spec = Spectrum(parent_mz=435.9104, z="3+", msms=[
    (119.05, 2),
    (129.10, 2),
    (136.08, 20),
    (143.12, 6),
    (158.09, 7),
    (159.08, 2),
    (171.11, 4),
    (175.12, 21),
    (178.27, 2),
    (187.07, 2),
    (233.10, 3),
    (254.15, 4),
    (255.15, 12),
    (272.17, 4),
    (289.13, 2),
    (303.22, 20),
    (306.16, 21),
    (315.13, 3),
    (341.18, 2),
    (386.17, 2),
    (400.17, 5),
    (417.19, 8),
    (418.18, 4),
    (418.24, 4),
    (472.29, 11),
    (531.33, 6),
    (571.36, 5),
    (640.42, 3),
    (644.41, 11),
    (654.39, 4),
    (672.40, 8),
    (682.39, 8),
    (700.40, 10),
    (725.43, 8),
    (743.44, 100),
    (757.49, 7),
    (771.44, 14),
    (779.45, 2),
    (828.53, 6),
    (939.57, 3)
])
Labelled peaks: 136.08 -> Imm-Y; 158.09 -> y1-NH3; 175.12 -> y1; 303.22 -> y2; 315.13 -> internal-GEQ; 386.17 -> internal-GEQA; 418.24 -> y3; 531.33 -> y4; 644.41 -> y5; 757.49 -> y6; 828.53 -> y7; 939.57 -> y8-NH3
Peptide call: YGEQALLIDKR
Certainty: near certain, 99%
Elemental formula: C58H96N16O18
Explained intensity: 30%
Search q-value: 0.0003
Protein: Inactive peptidyl-prolyl cis-trans isomerase FKBP6 (Fkbp6, Q91XW8)
Position in protein: 241-251
Taxon: Mus musculus

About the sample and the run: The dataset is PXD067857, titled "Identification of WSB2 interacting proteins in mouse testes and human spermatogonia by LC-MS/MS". Species listed for the study: Homo sapiens and Mus musculus. Conditions of this sample: material: testis lysate; treatment: anti-WSB2 pull-down. Digest: trypsin. MS/MS acquired on Orbitrap Fusion Lumos. Multiply charged fragments may be listed at their singly charged m/z, since the data were charge-deconvoluted.